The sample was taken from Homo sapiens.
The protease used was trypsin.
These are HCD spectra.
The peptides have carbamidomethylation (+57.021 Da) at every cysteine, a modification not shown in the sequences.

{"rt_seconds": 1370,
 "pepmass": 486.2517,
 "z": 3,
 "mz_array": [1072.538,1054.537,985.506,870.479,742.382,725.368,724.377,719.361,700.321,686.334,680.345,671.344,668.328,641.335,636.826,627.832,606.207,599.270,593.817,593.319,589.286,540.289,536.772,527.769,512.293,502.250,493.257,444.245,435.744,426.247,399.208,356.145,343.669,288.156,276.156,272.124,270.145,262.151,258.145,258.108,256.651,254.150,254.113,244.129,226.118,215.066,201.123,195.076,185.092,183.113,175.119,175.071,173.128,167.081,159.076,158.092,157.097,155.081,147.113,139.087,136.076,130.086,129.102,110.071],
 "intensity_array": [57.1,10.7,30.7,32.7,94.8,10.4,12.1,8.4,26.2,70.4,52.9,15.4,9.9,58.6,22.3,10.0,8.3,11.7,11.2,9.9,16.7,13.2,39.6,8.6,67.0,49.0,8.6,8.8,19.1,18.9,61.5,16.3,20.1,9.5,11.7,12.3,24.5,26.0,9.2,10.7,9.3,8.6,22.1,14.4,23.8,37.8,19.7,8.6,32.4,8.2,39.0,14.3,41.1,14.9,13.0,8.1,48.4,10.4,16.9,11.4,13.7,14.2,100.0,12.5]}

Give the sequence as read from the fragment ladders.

The precursor sits at m/z 486.2517 with charge 3+, so the neutral mass is 1455.733 Da.

y ions read from the C-terminal end; the starting point is water plus a proton (19.018):
y1 175.119: +156.101 = R
y2 262.151: +87.032 = S
y3 399.208: +137.057 = H
y4 512.293: +113.085 = L/I
y5 641.335: +129.042 = perhaps E
y6 742.382: +101.047 = T
y7 870.479: +128.097 = K
y8 985.506: +115.027 = D
y9 1072.538: +87.032 = S
Delta mass, final y ion to intact peptide (MH+): 384.20 = a stretch of undetermined residues

Start at 1.007 (a proton) and follow the b series from the N-terminus:
b2 185.092: +184.085 = a gap that could be P + S
b3 272.124: +87.032 = S

Given the precursor mass, the b ion at 272.124 and the y ion at 1072.538 break bonds that are 113.09 apart: L/I

Putting the steps together: [184.085 Da]SLSDKT[129.042 Da]LHSR. This is not a full sequence. I and L are not distinguished.

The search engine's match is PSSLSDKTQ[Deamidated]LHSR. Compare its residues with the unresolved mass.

Gap 184.085 -> PS (184.085)
Gap 129.042 -> Q[Deamidated] (129.043)
Calculated mass 1455.732 Da; observed 1455.733 Da.

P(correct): 0.99
Peak identities:
110.071	imm. H
157.097	a2+
158.092	y1-NH3+
167.081	b2-H2O+
173.128	internal SL-CO
175.071	internal SS
175.119	y1+
183.113	internal SL-H2O
185.092	b2+
201.123	internal SL
244.129	a3+
254.113	b3-H2O+
256.651	y4++
262.151	y2+
270.145	internal SSL-H2O
272.124	b3+
288.156	internal SSL
399.208	y3+
435.744	y7++
444.245	internal LSDK
493.257	y8++
512.293	y4+
527.769	y9-H2O++
536.772	y9++
593.319	y10++
593.817	y10++ M+1
627.832	y11-H2O++
636.826	y11++
641.335	y5+
671.344	y12-H2O++
680.345	y12++
724.377	y6-H2O+
742.382	y6+
870.479	y7+
985.506	y8+
1054.537	y9-H2O+
1072.538	y9+